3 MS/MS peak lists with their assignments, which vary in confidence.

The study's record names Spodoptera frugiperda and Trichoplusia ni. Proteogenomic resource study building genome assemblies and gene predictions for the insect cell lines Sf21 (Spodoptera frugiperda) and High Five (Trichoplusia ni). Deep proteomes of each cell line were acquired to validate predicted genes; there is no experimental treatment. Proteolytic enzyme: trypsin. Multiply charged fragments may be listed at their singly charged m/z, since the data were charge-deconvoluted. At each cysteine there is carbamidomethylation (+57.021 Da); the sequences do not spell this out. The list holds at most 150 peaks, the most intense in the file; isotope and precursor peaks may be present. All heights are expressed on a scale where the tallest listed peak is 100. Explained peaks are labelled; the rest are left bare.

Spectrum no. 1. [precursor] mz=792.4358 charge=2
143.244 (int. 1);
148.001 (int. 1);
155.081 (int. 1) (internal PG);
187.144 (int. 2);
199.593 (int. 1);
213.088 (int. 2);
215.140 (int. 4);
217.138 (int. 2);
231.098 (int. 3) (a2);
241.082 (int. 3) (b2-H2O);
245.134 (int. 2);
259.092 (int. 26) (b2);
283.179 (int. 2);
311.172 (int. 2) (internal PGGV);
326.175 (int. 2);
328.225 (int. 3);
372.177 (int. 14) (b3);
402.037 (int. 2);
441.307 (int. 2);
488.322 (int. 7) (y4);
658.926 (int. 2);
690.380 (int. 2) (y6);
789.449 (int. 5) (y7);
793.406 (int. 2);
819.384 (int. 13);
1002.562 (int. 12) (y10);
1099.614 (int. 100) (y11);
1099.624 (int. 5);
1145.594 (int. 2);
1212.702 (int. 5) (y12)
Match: EEILPGGVVSDLSIR
ID confidence: very high, 99%
Modified residues: none | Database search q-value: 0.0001

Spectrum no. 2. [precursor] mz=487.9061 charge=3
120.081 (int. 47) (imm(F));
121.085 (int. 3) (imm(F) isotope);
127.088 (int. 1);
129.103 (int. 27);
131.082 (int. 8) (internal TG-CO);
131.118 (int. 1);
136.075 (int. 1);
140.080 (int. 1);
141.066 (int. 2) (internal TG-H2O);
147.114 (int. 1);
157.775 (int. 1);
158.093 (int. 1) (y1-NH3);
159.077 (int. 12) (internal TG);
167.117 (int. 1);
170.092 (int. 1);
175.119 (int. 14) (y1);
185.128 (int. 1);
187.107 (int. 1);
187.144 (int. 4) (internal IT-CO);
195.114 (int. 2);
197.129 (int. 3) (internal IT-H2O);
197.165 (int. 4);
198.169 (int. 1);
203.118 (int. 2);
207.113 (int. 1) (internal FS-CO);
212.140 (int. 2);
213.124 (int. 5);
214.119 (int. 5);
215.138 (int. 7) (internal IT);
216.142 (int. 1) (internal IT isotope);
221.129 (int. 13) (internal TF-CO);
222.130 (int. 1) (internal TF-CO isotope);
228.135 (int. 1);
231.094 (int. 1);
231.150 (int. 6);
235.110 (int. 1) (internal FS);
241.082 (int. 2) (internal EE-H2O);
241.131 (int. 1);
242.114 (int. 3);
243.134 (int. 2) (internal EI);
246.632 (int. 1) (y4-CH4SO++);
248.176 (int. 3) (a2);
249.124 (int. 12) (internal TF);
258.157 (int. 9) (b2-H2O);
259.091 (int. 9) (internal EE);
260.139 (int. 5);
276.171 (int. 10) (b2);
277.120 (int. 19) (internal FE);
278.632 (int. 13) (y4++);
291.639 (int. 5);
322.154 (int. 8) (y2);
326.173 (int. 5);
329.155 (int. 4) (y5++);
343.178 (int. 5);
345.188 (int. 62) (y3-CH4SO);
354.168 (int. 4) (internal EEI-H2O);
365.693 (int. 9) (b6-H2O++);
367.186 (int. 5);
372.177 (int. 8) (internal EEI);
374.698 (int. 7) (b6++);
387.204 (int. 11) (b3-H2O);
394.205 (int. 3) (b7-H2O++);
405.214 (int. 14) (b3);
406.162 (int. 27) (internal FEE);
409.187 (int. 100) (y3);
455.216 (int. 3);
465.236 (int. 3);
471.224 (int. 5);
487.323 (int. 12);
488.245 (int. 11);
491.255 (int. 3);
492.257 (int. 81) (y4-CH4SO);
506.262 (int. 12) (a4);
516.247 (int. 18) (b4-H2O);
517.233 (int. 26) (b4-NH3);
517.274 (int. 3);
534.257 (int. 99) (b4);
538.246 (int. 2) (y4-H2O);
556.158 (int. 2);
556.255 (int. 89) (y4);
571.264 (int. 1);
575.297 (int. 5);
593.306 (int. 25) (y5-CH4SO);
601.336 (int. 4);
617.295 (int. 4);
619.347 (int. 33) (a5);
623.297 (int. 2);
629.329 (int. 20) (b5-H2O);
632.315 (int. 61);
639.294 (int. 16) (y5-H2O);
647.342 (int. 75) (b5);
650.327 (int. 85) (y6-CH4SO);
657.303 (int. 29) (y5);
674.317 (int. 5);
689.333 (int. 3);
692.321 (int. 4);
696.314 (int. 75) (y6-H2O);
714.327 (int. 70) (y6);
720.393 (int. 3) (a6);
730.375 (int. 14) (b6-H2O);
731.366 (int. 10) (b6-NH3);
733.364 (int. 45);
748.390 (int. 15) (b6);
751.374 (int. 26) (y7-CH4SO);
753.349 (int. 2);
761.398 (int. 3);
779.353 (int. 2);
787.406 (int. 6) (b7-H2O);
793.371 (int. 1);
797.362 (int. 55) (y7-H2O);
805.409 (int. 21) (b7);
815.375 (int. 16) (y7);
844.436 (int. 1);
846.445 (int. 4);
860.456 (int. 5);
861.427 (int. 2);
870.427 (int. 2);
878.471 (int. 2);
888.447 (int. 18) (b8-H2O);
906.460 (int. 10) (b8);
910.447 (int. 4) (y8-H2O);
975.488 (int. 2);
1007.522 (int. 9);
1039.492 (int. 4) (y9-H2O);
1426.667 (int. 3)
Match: KFEEITGTFSM[Oxidation]R
ID confidence: very high, 99%
Modified residues: oxidation on M11 | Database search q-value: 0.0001

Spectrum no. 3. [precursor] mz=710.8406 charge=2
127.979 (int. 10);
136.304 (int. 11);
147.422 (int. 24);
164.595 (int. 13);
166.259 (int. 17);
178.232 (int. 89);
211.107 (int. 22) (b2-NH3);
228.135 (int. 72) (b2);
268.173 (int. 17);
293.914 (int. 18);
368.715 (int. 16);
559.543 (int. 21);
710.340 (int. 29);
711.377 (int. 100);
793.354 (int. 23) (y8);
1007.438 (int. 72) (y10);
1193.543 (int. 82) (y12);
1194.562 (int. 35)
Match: VQSVDVTGCAADAK
ID confidence: low, 60%